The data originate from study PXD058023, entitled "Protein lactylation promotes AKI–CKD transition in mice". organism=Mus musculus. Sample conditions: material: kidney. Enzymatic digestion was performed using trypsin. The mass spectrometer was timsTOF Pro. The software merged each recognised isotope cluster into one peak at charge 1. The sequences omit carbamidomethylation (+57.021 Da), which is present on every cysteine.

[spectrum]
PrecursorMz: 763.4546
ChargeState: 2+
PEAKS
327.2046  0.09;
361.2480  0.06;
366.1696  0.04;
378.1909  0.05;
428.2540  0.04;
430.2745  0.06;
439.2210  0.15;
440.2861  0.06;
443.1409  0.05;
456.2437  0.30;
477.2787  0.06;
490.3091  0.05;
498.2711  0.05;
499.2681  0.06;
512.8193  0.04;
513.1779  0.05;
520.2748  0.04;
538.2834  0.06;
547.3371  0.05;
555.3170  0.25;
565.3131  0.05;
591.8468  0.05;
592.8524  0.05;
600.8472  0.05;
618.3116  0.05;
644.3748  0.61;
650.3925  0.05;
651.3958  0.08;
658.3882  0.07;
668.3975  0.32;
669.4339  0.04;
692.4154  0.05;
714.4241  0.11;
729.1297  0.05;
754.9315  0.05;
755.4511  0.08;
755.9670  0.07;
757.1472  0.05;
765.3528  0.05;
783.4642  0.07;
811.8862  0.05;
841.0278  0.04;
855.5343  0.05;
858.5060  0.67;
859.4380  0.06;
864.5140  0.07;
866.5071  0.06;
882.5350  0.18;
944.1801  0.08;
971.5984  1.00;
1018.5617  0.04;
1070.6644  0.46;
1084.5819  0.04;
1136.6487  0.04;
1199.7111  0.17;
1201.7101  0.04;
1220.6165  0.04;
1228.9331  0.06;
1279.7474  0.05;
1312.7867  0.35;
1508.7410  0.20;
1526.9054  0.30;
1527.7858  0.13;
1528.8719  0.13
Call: VNLEVIK(hib)PWITK (confidence 90%)
Precursor mass error: +2.0 ppm
Protein's organism: Mus musculus
Order not fixed by the main ion series: V1-N2, P8-W9, I10-K12
Fragment assignments: 327.2046 is b3, 361.2480 is y3, 428.2540 is a4, 439.2210 is b4-NH3, 456.2437 is b4, 498.2711 is internal K(hib)PW, 538.2834 is b5-NH3, 555.3170 is b5, 591.8468 is y9-NH3++, 644.3748 is y5, 650.3925 is b6-H2O, 668.3975 is b6, 754.9315 is parent-NH3++, 858.5060 is y6, 864.5140 is b7-H2O, 882.5350 is b7, 971.5984 is y7, 1070.6644 is y8, 1199.7111 is y9, 1312.7867 is y10